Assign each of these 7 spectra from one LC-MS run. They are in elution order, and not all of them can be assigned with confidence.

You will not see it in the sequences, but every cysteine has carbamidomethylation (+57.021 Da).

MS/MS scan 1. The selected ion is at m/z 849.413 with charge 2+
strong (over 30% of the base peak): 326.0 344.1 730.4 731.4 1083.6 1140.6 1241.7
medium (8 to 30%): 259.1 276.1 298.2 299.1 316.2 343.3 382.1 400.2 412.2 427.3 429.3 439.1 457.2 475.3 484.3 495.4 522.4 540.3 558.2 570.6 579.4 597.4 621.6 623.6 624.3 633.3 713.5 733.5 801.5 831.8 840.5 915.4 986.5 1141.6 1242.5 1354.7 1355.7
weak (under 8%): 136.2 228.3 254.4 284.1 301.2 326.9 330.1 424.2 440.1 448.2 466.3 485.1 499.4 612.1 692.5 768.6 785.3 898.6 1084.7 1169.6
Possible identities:
* AGAGSLTGPANAPGQGDTR | leaning
* SGAGALTGPANAPGQGDTR | doubtful
Matched peaks (top candidate):
  276.1 y2
  316.2 a5
  326.0 b5-H2O
  344.1 b5
  429.3 a6
  439.1 b6-H2O
  440.1 b6-H2O M+1
  448.2 y4
  457.2 b6
  540.3 b7-H2O
  558.2 b7 or y5-H2O
  597.4 b8-H2O
  621.6 y13^2
  633.3 y6
  713.5 y7-NH3
  730.4 y7
  731.4 y7 M+1
  801.5 y8
  840.5 parent-H2O^2
  915.4 y9
  986.5 y10
  1083.6 y11
  1084.7 y11 M+1
  1140.6 y12
  1141.6 y12 M+1
  1241.7 y13
  1242.5 y13 M+1
  1354.7 y14

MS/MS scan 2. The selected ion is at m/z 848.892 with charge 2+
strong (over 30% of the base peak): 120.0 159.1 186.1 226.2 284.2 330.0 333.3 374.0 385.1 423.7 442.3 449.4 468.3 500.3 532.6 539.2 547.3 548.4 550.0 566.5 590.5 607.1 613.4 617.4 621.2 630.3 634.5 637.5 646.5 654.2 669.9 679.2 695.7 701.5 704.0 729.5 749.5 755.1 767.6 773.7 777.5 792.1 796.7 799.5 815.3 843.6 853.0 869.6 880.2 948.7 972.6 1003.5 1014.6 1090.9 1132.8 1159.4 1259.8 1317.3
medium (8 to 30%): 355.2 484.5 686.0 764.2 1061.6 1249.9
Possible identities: no peptide assigned

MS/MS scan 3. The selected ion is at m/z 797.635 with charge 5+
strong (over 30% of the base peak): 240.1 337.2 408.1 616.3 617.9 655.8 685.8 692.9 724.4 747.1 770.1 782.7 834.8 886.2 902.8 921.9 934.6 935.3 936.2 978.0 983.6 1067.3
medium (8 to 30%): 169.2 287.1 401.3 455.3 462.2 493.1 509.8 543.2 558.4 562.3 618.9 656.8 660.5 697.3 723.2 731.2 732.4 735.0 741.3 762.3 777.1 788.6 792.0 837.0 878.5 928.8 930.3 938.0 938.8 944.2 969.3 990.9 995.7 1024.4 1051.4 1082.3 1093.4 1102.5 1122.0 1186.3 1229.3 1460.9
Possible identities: no peptide assigned

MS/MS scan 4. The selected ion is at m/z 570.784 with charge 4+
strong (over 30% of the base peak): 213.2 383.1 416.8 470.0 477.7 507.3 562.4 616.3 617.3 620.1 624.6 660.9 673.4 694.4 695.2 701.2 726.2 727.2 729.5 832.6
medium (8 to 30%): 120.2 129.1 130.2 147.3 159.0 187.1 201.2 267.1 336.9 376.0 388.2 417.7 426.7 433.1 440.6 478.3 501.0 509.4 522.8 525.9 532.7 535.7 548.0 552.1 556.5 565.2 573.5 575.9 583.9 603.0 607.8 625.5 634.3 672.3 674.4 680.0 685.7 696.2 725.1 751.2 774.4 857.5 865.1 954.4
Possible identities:
* TGKFFAHEWSGVTPDIMSAAK | confident
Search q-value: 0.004; Protein's organism: Methylorubrum extorquens; Order not fixed by the main ion series: T1-G11, V12-T13, P14-D15, M17-A20
Matched peaks:
  120.2 Imm-F
  129.1 y1-H2O
  147.3 y1
  201.2 y2-NH3
  507.3 y5
  620.1 y6
  624.6 b11^2
  634.3 b6-H2O
  725.1 b13^2
  832.6 y8

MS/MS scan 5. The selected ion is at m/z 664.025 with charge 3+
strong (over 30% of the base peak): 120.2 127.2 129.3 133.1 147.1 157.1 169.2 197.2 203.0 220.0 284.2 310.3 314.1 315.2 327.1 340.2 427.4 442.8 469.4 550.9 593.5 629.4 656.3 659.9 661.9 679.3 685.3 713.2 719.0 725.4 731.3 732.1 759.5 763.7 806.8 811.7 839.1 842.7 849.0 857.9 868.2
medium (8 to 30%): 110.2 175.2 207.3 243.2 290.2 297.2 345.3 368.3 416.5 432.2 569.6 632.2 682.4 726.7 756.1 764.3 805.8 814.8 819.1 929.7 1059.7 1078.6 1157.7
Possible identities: no confident match

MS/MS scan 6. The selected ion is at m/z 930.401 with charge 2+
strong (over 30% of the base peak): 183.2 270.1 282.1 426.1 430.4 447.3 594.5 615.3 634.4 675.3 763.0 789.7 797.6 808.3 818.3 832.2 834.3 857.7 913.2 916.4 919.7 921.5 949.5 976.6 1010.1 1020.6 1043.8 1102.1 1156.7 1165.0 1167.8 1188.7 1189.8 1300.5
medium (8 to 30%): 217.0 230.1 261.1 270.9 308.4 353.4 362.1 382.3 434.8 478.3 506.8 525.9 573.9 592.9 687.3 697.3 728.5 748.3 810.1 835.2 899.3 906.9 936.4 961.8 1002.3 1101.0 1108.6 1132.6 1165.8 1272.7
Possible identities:
* EGTEEFFAWEAEMQR | fairly confident
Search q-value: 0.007; Protein's organism: Methylorubrum extorquens; Order not fixed by the main ion series: E1-F6, W9-E10, A11-R15
Matched peaks:
  270.1 b3-H2O
  634.4 y5
  675.3 b6-H2O
  921.5 parent-H2O^2
  949.5 y7
  1020.6 y8
  1167.8 y9

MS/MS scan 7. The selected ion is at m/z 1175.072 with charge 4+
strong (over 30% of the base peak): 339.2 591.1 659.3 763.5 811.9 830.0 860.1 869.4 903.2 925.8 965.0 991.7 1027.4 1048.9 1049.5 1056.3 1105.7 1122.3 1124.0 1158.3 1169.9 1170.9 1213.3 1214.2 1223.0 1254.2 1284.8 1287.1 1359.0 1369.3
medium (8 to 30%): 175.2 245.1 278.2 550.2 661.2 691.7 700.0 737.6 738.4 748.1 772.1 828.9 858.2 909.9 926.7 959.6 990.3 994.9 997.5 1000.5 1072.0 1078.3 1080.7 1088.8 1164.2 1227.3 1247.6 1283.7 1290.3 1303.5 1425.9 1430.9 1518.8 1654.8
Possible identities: unknown

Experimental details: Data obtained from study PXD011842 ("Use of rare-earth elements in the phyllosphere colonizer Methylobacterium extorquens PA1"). Sample source (organism): Methylorubrum extorquens PA1. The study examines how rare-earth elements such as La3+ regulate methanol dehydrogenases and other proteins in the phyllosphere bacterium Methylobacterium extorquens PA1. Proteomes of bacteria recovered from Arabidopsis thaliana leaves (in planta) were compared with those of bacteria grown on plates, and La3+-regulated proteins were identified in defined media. Recorded for this sample: strain: PA1; material: bacterial cells. Enzyme: trypsin. Run on Orbitrap Fusion, fragmented with HCD. MS2 resolution: low (0.5 m/z tolerance).